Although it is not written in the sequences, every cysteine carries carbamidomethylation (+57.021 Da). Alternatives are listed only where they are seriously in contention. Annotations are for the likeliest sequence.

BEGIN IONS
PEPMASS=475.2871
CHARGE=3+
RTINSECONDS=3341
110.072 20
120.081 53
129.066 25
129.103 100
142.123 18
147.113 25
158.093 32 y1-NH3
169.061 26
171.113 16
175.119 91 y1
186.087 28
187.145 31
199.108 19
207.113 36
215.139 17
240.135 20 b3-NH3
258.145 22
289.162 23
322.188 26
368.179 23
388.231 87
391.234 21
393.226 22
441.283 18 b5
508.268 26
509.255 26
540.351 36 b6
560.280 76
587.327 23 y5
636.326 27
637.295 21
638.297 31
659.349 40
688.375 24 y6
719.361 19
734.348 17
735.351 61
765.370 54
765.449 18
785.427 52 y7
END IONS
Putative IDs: {"KAGLAVVPTNNALR": "fairly high"}
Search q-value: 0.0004 | Taxon: Mus musculus
Further peaks fit a co-eluting peptide: EKPPITVVGDVGGR (3+), giving b2 258.145, y3 289.162, y4 388.231, y6 560.280, y7 659.349, b7 765.449

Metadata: Sample organism: Mus musculus. Conditions of this sample: strain: C57BL/6J; material: isolated lung alveolar type 2 cells; genotype: wild type (WT/CreERT). Digestion was done with trypsin. Instrument: Q Exactive HF, HCD.